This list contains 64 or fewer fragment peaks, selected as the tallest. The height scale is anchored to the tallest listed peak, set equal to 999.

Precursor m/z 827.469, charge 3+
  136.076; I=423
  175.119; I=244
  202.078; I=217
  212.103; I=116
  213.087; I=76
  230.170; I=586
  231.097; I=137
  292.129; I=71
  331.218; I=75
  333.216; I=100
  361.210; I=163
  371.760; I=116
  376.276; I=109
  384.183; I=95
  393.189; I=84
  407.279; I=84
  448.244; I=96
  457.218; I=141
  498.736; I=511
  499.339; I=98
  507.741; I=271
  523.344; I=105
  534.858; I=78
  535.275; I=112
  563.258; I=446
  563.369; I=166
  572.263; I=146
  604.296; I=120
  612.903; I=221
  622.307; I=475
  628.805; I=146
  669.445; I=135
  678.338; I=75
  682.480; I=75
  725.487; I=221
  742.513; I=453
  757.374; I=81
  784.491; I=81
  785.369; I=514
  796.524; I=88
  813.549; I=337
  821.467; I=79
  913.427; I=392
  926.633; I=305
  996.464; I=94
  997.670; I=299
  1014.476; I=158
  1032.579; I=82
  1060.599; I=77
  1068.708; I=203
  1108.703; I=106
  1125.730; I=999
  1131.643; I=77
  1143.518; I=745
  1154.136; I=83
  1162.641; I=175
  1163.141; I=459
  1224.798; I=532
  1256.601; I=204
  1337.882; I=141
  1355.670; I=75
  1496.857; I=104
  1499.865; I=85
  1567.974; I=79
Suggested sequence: [TMT6plex]-MSSSYQTEIVGAALAPLK[TMT6plex]R - 99%
Modifications: a TMT 6/10/11-plex tag on the N-terminus and a TMT 6/10/11-plex tag on K18
Elemental formula: C104[13C]8H188N26[15N]2O32S
Explained intensity: 73%
Bonds covered: 16 of 18
Observed mass: 2479.385 Da
Peptide ends: one end was not made by the enzyme
Annotation: 175.119 is y1 +R; 742.513 is y4 +PLK[TMT6plex]; 371.760 is y4(2+); 813.549 is y5 +A; 407.279 is y5(2+); 926.633 is y6 +L; 997.670 is y7 +A; 499.339 is y7(2+); 1068.708 is y8 +A; 534.858 is y8(2+); 1125.730 is y9 +G; 563.369 is y9(2+); 1224.798 is y10 +V; 612.903 is y10(2+); 1337.882 is y11 +I; 669.445 is y11(2+); 1567.974 is y13 +TE; 784.491 is y13(2+); 1060.599 is y18(2+); 361.210 is b1 +[TMT6plex]-M; 448.244 is b2 +S; 535.275 is b3 +S; 622.307 is b4 +S; 785.369 is b5 +Y; 913.427 is b6 +Q; 1014.476 is b7 +T; 1143.518 is b8 +E; 1256.601 is b9 +I; 1355.670 is b10 +V; 725.487 is y4-17; 796.524 is y5-17; 1108.703 is y9-17; 604.296 is b4-18; 996.464 is b7-18; 333.216 is a1; 757.374 is a5; 821.467 is parent-18(3+); 213.087 is TE-18 internal; 231.097 is TE internal; 292.129 is YQ internal; 136.076 is immonium Y; 230.170 is tag ion

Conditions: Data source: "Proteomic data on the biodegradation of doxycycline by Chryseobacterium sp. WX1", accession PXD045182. The sample derives from Chryseobacterium sp. P567. Experimental condition: strain: WX1; material: cells; time: 24 h; medium: doxycycline degradation medium. The sample was digested using trypsin. Spectra from Orbitrap Exploris 480, fragmentation method HCD.